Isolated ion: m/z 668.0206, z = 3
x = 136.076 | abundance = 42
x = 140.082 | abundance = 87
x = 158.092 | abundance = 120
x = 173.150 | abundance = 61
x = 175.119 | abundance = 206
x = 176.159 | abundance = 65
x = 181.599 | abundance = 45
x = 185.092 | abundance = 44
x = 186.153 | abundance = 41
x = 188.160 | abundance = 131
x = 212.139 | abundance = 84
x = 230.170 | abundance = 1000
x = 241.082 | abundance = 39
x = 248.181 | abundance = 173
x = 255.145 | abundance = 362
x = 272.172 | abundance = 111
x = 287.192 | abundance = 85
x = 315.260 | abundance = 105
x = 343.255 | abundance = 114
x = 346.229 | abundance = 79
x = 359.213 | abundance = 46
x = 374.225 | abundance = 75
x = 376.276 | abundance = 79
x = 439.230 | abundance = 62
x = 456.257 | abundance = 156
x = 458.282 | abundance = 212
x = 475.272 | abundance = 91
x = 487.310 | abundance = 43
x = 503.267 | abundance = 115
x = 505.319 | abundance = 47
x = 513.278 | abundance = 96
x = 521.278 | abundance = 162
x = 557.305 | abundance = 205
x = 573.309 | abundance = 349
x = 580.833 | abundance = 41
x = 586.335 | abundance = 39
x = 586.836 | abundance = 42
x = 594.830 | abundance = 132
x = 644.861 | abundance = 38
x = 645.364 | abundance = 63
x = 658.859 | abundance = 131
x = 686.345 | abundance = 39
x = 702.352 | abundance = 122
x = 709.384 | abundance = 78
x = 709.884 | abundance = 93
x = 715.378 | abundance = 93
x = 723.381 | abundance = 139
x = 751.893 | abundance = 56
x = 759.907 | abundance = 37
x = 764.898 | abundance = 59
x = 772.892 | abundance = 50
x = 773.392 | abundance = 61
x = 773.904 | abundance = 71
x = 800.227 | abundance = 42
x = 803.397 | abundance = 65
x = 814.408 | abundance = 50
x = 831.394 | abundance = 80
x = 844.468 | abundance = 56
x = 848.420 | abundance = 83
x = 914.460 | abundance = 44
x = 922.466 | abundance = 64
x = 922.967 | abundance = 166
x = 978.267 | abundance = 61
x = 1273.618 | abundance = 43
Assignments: 175.119 y1 +R, 272.172 y2 +P, 456.257 y4 +PS, 557.305 y5 +T, 686.345 y6 +E, 814.408 y7 +Q, 586.335 y8++ +K[+229.1629], 715.378 y10++ +EE, 772.892 y11++ +D, 343.255 b1 +[+229.1629]-L, 458.282 b2 +D, 573.309 b3 +D, 702.352 b4 +E, 831.394 b5 +E, 594.830 b6++ +K[+229.1629], 658.859 b7++ +Q, 723.381 b8++ +E, 773.904 b9++ +T, 158.092 y1-NH3, 255.145 y2-NH3, 439.230 y4-NH3, 764.898 b9-H2O++, 315.260 a1, 803.397 a5, 185.092 internal PS, 487.310 internal EK[+229.1629], 230.170 tag ion, 586.836 y8++ isotope, 773.392 y11++ isotope
Possible sequences:
#1 [+229.1629]-LDDEEK[+229.1629]QETPSPR: 99%
Elemental formula: C79[13C]8H142N20[15N]2O31
Calculated mass: 2001.0420 Da
Error: -1.0 ppm
Backbone bonds with an ion: 11 of 12
Source protein: RALBP1 associated Eps domain containing 2 (Reps2, A0A8I6G7F0)
Position in protein: 163-175

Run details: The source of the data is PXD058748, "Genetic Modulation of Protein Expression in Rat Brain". Species of origin: Rattus norvegicus. Experimental condition: material: whole brain. Protein cleavage by trypsin. Peptides were fragmented with HCD and the spectra were recorded on Orbitrap Fusion.